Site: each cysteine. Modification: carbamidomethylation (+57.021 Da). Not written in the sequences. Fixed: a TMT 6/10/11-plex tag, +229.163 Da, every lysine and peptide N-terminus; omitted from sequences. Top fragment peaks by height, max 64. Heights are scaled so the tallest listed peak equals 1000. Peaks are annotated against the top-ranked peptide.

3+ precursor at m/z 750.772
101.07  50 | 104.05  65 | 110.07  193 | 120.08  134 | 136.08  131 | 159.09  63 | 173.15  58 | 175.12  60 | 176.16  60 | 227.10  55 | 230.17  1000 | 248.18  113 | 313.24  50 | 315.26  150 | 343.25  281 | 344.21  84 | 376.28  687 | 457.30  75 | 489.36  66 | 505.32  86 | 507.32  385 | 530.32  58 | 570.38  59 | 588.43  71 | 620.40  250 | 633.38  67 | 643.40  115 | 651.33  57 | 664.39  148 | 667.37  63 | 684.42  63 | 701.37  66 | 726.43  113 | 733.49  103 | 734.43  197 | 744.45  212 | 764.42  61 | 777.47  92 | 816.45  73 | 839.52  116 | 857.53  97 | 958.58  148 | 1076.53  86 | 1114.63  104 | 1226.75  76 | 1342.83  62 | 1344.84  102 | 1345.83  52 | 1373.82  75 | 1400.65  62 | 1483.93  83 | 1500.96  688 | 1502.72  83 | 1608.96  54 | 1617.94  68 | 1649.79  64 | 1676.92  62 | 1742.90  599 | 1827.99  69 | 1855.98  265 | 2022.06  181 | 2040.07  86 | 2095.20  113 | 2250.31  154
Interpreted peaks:
230.17  tag ion
376.28  y1+
744.45  b5+
734.43  y4+
958.58  b7+
839.52  b6-H2O+
643.40  b4+
726.43  b5-H2O+
1114.63  b9-H2O+
857.53  b6+
505.32  y2+
1617.94  b14+
633.38  y3+
101.07  Q immonium
Peptide: TQLATLTSSLATVTQEK - 98%
PTMs: only the fixed ones
Molecular formula: C92[13C]8H174N22[15N]2O33
Explained intensity: 33%
From protein: GRIP and coiled-coil domain-containing protein 1 (GCC1, Q96CN9)
Position in protein: 163-179
Species: Homo sapiens
Observed mass: 2249.294 Da
Residues the ladder does not order: T1-A4, S8-V13

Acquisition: The sample was obtained from Homo sapiens. Sample details: material: esophageal biopsy; multiplexed: Barrett's esophagus, paired adjacent normal and non-Barrett's control biopsies. The protease here was trypsin. For these measurements the instrument was Q Exactive HF-X. The software merged each recognised isotope cluster into one peak at charge 1.